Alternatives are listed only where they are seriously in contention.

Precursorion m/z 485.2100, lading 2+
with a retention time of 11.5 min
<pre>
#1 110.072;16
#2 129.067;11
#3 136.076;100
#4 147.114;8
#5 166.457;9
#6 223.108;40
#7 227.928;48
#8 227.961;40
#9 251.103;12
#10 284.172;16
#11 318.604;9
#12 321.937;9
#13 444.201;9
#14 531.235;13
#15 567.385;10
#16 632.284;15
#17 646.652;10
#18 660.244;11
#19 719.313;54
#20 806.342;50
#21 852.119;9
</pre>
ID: YSSTSC[Carbamidomethyl]HK, firm
Modified residues: carbamidomethylation on C6; Matched intensity: 67%; Bond coverage: 7 of 7; Protein match: Pro-cathepsin H (CTSH, G5B3N9); Location: 266-273; Protein's organism: Heterocephalus glaber; Stretches of unproven order: none
Fragment matches: 136.076 imm(Y); 719.313 y6+; 806.342 y7+; 223.108 a2+; 110.072 imm(H); 284.172 y2+; 632.284 y5+; 531.235 y4+; 251.103 b2+; 444.201 y3+; 147.114 y1+

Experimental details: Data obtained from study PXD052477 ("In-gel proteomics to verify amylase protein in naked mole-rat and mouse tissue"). The study's record names Mus musculus and Heterocephalus glaber. Recorded for this sample: extract: in-gel tryptic digest. Digested with trypsin. The instrument was Orbitrap Exploris 480, and the fragmentation method was HCD.